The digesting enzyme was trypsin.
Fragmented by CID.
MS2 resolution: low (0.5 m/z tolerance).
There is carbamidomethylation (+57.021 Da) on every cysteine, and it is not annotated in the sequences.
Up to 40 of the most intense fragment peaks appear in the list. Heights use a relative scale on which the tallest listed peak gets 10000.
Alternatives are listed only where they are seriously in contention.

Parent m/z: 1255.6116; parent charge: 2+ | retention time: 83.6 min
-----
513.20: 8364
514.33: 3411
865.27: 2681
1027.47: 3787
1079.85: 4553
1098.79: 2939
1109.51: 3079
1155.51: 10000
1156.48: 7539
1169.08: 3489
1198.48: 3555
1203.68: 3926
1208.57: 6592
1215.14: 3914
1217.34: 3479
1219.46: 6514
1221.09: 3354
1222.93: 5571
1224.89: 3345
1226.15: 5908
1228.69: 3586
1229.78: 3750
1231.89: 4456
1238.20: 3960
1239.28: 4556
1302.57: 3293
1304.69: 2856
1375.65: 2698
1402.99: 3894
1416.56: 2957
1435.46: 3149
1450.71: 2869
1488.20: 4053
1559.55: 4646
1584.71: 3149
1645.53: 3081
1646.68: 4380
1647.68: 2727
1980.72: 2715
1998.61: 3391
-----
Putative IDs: {"EEIGEENFFLFGATADQVPQLR": "90%"}
Modified residues: none
Calculated mass: 2509.2125 Da
Error: -1.5 ppm
Explained intensity: 31%
Bonds covered: 6 of 21
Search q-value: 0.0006
Neutral mass: 2509.209 Da
Order taken from the database: E1-L10, A15-V18, P19-R22
Annotation:
-----
513.20: 8364 (y4)
514.33: 3411 (y4 iso1)
865.27: 2681 (unassigned)
1027.47: 3787 (y9)
1079.85: 4553 (unassigned)
1098.79: 2939 (y10)
1109.51: 3079 (unassigned)
1155.51: 10000 (y11)
1156.48: 7539 (y11 iso1)
1169.08: 3489 (unassigned)
1198.48: 3555 (unassigned)
1203.68: 3926 (unassigned)
1208.57: 6592 (b10)
1215.14: 3914 (unassigned)
1217.34: 3479 (unassigned)
1219.46: 6514 (unassigned)
1221.09: 3354 (unassigned)
1222.93: 5571 (unassigned)
1224.89: 3345 (unassigned)
1226.15: 5908 (unassigned)
1228.69: 3586 (unassigned)
1229.78: 3750 (unassigned)
1231.89: 4456 (unassigned)
1238.20: 3960 (unassigned)
1239.28: 4556 (unassigned)
1302.57: 3293 (y12)
1304.69: 2856 (unassigned)
1375.65: 2698 (unassigned)
1402.99: 3894 (unassigned)
1416.56: 2957 (unassigned)
1435.46: 3149 (unassigned)
1450.71: 2869 (unassigned)
1488.20: 4053 (unassigned)
1559.55: 4646 (unassigned)
1584.71: 3149 (b14)
1645.53: 3081 (unassigned)
1646.68: 4380 (unassigned)
1647.68: 2727 (unassigned)
1980.72: 2715 (b18-NH3)
1998.61: 3391 (unassigned)
-----